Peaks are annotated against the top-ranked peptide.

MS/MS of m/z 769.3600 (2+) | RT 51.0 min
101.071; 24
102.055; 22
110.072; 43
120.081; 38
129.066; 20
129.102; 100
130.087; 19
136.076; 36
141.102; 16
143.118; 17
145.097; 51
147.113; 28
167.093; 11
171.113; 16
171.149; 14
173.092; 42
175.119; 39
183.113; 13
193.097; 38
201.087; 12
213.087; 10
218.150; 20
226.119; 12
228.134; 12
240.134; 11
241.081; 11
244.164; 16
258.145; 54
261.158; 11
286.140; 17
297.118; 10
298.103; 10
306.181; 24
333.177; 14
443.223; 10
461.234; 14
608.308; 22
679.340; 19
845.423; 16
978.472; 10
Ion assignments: 147.113 y1; 218.150 y2; 333.177 y3; 461.234 y4; 608.308 y5; 679.340 y6; 173.092 b2; 129.102 y1-H2O; 130.087 y1-NH3; 443.223 y4-H2O; 145.097 a2; 101.071 imm. Q; 102.055 imm. E; 120.081 imm. F
Call: TAEEQGELAFQDAK via the M+1 peak [0.80]; alternatively TAEEQ[+0.9840]GELAFQDAK [0.10]
The extra dalton could be deamidation or an isotope peak.
From protein: Keratin, type II cytoskeletal 80 (KRT80, Q6KB66)
Position in protein: 329-342
Taxon: Homo sapiens
Measured neutral mass: 1536.705 Da (M+1 peak)

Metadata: Origin (species): Homo sapiens. Recorded for this sample: strain: HUVEC (primary human umbilical vein endothelial cells); material: endothelial cells; extract: cytoplasmic protein fraction; treatment: untreated control; method: Q Exactive, data-dependent acquisition, label-free. Digest: trypsin. Acquired with HCD fragmentation.